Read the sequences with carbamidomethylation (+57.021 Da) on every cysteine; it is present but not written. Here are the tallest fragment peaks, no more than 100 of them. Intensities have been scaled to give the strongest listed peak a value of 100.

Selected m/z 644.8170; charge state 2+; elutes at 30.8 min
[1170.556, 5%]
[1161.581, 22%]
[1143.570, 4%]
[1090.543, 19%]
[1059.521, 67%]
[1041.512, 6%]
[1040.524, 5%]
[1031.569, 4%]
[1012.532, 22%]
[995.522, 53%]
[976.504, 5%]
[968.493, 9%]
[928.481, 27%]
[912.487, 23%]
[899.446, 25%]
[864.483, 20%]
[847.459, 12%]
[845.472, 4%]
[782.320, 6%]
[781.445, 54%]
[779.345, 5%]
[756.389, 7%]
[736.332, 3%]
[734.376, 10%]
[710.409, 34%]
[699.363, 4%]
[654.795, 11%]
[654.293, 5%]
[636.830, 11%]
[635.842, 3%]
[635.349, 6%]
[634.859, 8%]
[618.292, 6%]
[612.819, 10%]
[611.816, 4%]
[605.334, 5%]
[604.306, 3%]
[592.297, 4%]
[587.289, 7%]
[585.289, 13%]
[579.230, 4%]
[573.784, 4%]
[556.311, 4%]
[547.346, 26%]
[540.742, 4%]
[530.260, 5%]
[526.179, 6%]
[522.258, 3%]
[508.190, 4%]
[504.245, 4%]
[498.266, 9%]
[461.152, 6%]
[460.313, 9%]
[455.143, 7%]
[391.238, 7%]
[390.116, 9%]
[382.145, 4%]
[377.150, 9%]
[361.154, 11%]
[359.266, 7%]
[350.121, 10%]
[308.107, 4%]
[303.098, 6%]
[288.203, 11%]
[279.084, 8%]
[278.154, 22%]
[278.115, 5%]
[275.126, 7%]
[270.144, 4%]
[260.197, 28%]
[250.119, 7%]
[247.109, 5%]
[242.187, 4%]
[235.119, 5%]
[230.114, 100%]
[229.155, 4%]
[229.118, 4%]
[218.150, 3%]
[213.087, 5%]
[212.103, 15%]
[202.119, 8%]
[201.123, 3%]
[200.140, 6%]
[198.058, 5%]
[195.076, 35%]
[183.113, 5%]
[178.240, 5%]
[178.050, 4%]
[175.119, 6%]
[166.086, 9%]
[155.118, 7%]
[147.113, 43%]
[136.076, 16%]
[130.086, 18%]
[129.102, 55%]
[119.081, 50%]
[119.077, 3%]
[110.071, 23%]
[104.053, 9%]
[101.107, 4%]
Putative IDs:
* TQMM[Oxidation]AYSTVLK (confidence 80%)
* TQM[Oxidation]MAYSTVLK (confidence 20%)
The doubt is over which residue is modified.
Peak identities under the best match:
y1: 147.113
y2: 260.197
y3: 359.266
y4: 460.313
y5: 547.346
y6: 710.409
y7: 781.445
y8: 928.481
y9: 1059.521
y9²⁺: 530.260
b2: 230.114
b3: 361.154
b4: 508.190
b5: 579.230
y1-H2O: 129.102
y1-NH3: 130.086
y2-H2O: 242.187
y8-CH4SO: 864.483
y9-CH4SO: 995.522
y9-H2O: 1041.512
y9-CH4SO²⁺: 498.266
y10-NH3: 1170.556
y10-H2O²⁺: 585.289
b2-H2O: 212.103
b2-NH3: 213.087
a2: 202.119
p-CH4SO²⁺: 612.819
internal TV-H2O: 183.113
internal TV: 201.123
internal MM[Oxidation]: 279.084
internal MM[Oxidation]A: 350.121
internal M[Oxidation]AY: 382.145
immonium K: 101.107
immonium M: 104.053
immonium Y: 136.076

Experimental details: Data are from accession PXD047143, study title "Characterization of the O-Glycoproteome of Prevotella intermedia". The sample originates from Prevotella intermedia ATCC 25611 = DSM 20706. Experimental condition: strain: ATCC 25611. Cleaved with trypsin. Instrument: Orbitrap Fusion Lumos, HCD.